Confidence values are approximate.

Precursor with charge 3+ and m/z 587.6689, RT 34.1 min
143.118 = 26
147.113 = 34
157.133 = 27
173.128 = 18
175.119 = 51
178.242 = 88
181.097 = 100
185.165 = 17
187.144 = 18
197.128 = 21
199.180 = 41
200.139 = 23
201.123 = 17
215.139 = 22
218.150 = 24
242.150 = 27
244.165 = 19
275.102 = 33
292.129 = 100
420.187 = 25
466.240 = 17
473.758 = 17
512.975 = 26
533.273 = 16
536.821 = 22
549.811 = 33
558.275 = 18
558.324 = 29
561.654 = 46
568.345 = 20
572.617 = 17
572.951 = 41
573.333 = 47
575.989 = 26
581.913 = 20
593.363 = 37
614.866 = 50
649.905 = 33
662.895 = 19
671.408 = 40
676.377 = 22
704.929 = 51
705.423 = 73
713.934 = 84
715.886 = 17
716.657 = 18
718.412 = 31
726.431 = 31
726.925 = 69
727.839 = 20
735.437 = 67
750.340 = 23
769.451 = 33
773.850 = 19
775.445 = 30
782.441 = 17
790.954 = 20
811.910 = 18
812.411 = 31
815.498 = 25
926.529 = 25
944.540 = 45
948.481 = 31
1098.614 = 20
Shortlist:
1) YQQLIK[+43.0058]ENLKEIAK [0.90]
Mods: carbamylation on K6
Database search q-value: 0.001
Neutral mass: 1759.985 Da
Stretches of unproven order: Y1-Q2, N8-E11
Labelled peaks:
mz,ion
147.11,y1
200.14,y2-H2O
201.12,y2-NH3
218.15,y2
275.10,b2-NH3
292.13,b2
420.19,b3
473.76,b7(2+)
533.27,b4
549.81,y9-NH3(2+)
558.32,y9(2+)
614.87,y10(2+)
662.90,y11-NH3(2+)
671.41,y11(2+)
715.89,b11(2+)
726.43,y12-H2O(2+)
726.93,y12-NH3(2+)
735.44,y12(2+)
790.95,y13-NH3(2+)
815.50,y7
926.53,y8-H2O
944.54,y8
1098.61,y9-NH3

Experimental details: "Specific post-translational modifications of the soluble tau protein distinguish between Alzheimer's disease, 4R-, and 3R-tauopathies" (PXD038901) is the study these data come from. The material is from Homo sapiens. Experimental condition: material: post mortem brain cortex. The sample was digested using trypsin. Instrument used: Orbitrap Fusion Lumos. Fragmentation used: HCD.